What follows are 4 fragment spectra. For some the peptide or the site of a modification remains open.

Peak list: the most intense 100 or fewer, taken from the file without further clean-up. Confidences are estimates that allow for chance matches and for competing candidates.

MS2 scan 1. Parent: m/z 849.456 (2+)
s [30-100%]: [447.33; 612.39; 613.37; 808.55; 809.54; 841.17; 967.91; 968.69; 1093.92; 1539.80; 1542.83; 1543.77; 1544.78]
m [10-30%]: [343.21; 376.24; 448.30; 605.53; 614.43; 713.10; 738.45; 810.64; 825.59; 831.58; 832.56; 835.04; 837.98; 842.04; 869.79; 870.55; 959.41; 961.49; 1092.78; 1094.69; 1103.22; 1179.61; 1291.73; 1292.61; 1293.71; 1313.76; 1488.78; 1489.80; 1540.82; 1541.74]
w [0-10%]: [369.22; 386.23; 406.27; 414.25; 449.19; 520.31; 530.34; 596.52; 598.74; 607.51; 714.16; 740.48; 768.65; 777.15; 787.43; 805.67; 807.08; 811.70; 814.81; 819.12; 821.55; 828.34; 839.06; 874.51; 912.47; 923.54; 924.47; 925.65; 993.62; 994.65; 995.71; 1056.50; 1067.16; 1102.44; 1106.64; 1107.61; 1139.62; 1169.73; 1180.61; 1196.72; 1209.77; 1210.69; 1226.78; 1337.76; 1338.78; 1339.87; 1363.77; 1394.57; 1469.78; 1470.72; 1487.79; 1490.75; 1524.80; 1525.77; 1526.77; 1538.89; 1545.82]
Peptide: no confident match

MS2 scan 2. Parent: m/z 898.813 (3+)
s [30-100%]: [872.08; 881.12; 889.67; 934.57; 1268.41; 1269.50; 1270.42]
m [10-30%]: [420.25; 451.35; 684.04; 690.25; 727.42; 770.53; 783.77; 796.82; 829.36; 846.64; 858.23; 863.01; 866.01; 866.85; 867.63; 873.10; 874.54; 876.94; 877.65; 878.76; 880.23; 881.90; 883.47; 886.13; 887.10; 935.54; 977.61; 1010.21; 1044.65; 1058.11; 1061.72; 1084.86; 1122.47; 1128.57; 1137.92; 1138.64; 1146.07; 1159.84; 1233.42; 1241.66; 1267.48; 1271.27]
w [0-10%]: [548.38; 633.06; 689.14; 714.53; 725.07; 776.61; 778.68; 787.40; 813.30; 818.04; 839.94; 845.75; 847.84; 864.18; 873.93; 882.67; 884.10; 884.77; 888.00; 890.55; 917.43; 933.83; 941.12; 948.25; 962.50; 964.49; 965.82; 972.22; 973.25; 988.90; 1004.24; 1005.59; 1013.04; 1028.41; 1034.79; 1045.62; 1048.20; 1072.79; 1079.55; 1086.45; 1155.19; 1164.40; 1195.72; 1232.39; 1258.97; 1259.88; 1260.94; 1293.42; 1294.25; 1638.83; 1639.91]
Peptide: [+304.2071]-DMGYGNWISK[+304.2071]PQEEK[+304.2071]
P(correct): 0.99
Assigned peaks:
420.25 b1
451.35 y1
684.04 y6++
727.42 y7++
872.08 b10-H2O++
876.94 y9++
881.12 b10++
917.43 y5-NH3
934.57 y5
935.54 y5 isotope
962.50 y11++
1058.11 b13++
1072.79 y13++
1122.47 b14++
1128.57 b7
1241.66 b8

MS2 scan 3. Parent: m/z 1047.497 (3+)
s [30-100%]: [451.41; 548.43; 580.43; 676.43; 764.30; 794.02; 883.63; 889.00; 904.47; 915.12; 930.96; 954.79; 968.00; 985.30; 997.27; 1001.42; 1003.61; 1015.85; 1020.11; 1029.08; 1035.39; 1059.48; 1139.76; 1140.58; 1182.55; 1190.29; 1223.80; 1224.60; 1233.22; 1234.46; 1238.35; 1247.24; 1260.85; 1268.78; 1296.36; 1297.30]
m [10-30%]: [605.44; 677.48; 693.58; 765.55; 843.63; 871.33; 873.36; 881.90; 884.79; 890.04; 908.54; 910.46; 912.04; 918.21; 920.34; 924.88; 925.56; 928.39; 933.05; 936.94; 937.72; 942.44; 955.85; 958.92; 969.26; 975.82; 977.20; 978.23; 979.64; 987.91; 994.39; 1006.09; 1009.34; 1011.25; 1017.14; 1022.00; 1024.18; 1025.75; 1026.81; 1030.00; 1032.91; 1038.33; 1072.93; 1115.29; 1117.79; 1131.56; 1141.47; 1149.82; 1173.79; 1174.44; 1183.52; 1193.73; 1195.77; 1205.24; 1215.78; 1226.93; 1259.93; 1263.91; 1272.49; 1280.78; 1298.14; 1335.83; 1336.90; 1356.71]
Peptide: unassigned

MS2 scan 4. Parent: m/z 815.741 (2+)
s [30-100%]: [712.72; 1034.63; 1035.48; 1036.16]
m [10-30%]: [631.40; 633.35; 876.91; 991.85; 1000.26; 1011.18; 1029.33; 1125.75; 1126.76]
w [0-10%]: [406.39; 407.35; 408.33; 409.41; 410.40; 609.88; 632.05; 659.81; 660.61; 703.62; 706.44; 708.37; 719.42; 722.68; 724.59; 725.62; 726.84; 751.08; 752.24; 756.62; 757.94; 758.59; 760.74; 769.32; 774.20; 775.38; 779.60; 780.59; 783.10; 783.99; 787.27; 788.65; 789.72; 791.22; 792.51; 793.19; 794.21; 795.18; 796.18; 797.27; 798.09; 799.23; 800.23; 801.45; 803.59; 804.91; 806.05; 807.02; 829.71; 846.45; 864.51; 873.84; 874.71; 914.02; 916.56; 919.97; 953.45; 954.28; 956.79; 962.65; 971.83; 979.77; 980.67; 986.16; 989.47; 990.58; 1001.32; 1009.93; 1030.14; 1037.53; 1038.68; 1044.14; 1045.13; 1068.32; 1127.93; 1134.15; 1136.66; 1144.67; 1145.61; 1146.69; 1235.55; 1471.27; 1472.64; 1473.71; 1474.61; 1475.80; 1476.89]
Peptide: no confident match

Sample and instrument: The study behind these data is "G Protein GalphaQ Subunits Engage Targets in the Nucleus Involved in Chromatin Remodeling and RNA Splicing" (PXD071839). The sample originates from Homo sapiens. Sample details: strain: HEK293A; material: cells; extract: streptavidin pulldown of biotinylated proteins; multiplexed conditions: Galphaq(Q209L)-TurboID, Galphaq(wild type)-TurboID, TurboID-CaaX control. Peptides were produced with trypsin as the protease. The spectra come from Orbitrap Fusion, and fragmentation was by CID. Fragment m/z values are accurate only to about 0.5.